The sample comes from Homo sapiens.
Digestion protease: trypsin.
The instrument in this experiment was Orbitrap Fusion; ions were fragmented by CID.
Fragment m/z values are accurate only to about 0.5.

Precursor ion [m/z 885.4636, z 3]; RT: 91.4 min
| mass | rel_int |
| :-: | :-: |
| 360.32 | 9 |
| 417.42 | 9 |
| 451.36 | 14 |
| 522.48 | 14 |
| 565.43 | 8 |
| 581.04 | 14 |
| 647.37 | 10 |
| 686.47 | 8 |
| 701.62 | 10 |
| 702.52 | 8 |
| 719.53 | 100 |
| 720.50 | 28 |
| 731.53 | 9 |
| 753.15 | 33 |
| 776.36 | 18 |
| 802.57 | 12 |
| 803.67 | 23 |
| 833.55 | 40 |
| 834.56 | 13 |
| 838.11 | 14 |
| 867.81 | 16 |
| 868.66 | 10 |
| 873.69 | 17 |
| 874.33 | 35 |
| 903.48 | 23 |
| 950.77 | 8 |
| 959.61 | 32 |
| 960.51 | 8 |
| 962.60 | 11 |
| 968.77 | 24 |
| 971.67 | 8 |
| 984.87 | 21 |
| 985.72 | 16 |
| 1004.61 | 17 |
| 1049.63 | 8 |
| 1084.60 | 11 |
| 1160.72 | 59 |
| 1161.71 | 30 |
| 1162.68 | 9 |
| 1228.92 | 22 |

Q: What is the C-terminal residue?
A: Lysine, K.

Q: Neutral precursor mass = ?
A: By the relation M = (m/z − 1.00728) × 3, M is 2653.369 Da.

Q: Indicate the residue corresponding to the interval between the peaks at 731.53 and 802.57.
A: The observed gap, 71.04, agrees with the residue mass of alanine (A), 71.04.

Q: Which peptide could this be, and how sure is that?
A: [+304.2071]-GIQQATTGVSQETSENPGNK[+304.2071], 99%

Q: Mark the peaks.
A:
- 360.32: y4++
- 417.42: y5++
- 451.36: y1
- 565.43: y2
- 581.04: b9++
- 719.53: y4
- 720.50: y4 M+1
- 731.53: b4
- 753.15: b12++
- 802.57: b5
- 803.67: b13++
- 833.55: y5
- 834.56: y5 M+1
- 838.11: b14-H2O++
- 903.48: b6
- 959.61: b16-H2O++
- 962.60: y6
- 968.77: b16++
- 1004.61: b7
- 1049.63: y7
- 1160.72: b9
- 1161.71: b9 M+1

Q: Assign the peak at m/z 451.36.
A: m/z 451.36 = y1; the last residue (K), charge 1+.

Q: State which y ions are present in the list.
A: y1, y2, y4, y5, y6 and y7.

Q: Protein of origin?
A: Glucocorticoid receptor (NR3C1, P04150), residues 499 to 518.